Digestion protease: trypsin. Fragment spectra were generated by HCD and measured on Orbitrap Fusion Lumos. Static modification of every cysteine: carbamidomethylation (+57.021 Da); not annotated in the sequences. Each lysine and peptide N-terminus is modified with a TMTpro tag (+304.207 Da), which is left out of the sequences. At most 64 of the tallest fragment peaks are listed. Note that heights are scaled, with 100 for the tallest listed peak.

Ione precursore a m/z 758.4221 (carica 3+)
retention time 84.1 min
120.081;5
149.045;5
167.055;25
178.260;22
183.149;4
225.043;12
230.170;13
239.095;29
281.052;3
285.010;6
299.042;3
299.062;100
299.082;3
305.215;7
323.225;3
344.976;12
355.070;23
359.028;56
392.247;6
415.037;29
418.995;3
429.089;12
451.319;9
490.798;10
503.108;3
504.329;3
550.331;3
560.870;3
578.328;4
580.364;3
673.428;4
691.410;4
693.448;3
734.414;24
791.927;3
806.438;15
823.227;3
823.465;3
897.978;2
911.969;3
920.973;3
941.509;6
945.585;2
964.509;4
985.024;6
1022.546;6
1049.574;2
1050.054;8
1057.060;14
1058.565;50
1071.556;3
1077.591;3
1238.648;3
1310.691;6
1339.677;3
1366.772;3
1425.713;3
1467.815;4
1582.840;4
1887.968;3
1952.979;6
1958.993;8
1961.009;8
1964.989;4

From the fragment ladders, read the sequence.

The precursor m/z of 758.4221 at charge 3+ translates to a neutral mass of 2272.244 Da.

y series (read from the C-terminus; start 19.018, water plus a proton):
y1 451.319: +432.301 = K(+304.21)
y2 580.364: +129.045 = E
y3 693.448: +113.084 = L/I
y 1366.772: +673.324 = unidentified residues
y 1467.815: +101.043 = T
y 1582.840: +115.025 = D
Between the last y ion and the whole peptide (MH+): 690.41 = unidentified residues

For the b series, read from the N-terminus and start from a proton (1.007):
b1 392.247: +391.240 = S with the terminal +304.21
b2 578.328: +186.081 = W
b3 691.410: +113.082 = L/I
b4 806.438: +115.028 = D
b6 964.509: +158.071 = possibly A + S, or G + T
b7 1077.591: +113.082 = L/I

b 964.509 plus y 1366.772 differs from the neutral mass plus two protons by 57.02 = G
b 1077.591 plus y 693.448 differs from the neutral mass plus two protons by 503.22 = unidentified residues

Together the steps give SWLDTGL[503.22 Da]LEK, with each open stretch written as its mass. Each L may be isoleucine.

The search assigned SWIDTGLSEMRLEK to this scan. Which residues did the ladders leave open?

503.22 Da is SEMR, whose residues add up to 503.216.
The whole peptide comes to 2272.238 Da, against 2272.244 measured.

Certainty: 0.99
Peak assignments:
cleaved tag: 305.215
b1+: 392.247
y1+: 451.319
y5++: 490.798
a2+: 550.331
b2+: 578.328
y2+: 580.364
b3+: 691.410
y3+: 693.448
y10++: 734.414
y11++: 791.927
b4+: 806.438
b13++: 911.969
y13++: 941.509
b6+: 964.509
b7+: 1077.591
y9+: 1366.772
y10+: 1467.815
y11+: 1582.840